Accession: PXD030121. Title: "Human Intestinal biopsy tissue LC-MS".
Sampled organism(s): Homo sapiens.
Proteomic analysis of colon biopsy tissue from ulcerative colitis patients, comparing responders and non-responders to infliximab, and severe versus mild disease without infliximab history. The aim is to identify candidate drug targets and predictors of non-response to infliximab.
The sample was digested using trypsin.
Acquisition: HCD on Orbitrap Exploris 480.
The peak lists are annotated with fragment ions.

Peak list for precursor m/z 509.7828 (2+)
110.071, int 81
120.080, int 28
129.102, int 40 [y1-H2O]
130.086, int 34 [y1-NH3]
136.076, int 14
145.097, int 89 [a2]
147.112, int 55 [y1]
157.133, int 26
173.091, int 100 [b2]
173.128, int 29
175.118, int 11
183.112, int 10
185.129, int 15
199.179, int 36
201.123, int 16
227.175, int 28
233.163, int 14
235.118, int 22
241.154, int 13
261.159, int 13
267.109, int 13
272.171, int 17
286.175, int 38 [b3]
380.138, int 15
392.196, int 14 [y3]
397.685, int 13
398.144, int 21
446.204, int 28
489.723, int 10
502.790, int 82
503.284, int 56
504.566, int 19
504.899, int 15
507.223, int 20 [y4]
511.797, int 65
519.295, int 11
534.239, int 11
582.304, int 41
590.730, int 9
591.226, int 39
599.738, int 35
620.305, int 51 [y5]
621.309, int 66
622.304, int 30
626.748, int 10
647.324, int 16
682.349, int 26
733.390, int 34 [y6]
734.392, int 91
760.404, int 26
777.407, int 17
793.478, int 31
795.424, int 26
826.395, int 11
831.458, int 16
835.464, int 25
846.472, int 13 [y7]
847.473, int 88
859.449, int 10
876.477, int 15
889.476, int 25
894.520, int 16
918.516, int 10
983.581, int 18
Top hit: TALLLDNMK
Certainty: very high
Close rivals: none
Mods: none; Calculated monoisotopic mass: 1017.5529 Da; Mass error: -1.8 ppm; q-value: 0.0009; Source protein: Anterior gradient protein 2 homolog (AGR2, O95994); Location: 157-165; Protein's organism: Homo sapiens; Observed mass: 1017.551 Da; Peptide ends: one end was not made by the enzyme